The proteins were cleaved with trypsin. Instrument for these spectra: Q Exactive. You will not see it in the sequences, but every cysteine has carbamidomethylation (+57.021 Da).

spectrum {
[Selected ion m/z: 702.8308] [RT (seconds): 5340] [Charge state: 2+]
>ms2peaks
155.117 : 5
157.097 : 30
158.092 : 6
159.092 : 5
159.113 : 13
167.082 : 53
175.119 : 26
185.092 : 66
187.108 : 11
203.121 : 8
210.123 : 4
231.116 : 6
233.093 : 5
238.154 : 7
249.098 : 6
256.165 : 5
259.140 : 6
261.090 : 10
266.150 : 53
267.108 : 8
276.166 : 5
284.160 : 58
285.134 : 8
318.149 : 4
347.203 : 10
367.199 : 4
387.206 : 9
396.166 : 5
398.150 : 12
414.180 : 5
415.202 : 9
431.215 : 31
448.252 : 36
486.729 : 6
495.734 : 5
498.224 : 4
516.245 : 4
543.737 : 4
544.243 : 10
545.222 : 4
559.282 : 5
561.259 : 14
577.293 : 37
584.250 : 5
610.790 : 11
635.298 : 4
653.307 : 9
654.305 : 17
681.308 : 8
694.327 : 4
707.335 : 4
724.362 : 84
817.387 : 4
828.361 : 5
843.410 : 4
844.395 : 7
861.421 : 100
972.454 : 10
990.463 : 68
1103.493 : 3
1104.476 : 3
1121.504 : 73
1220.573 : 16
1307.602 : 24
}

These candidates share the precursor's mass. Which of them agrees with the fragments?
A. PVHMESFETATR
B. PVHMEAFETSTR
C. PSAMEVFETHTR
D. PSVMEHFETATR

D.

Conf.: almost certain, 99%
Peak labels:
mz,ion
157.10,a2
158.09,y1-NH3
159.11,internal SV-CO
167.08,b2-H2O
175.12,y1
185.09,b2
187.11,internal SV
203.12,internal VM-CO
231.12,internal VM
233.09,internal ME-CO
249.10,internal EH-H2O
256.17,a3
259.14,y2-NH3
261.09,internal ME
266.15,b3-H2O
267.11,internal EH
276.17,y2
284.16,b3
285.13,internal HF
318.15,internal SVM
347.20,y3
387.21,a4
396.17,internal EHF-H2O
398.15,internal MEH
414.18,internal EHF
415.20,b4
431.22,y7++
448.25,y4
486.73,y8-H2O++
495.73,y8++
516.25,a5
544.24,b5
559.28,y5-H2O
561.26,y9++
577.29,y5
610.79,y10++
653.31,a6
654.31,y11++
681.31,b6
707.34,y6-NH3
724.36,y6
843.41,y7-H2O
844.40,y7-NH3
861.42,y7
972.45,y8-H2O
990.46,y8
1103.49,y9-H2O
1104.48,y9-NH3
1121.50,y9
1220.57,y10
1307.60,y11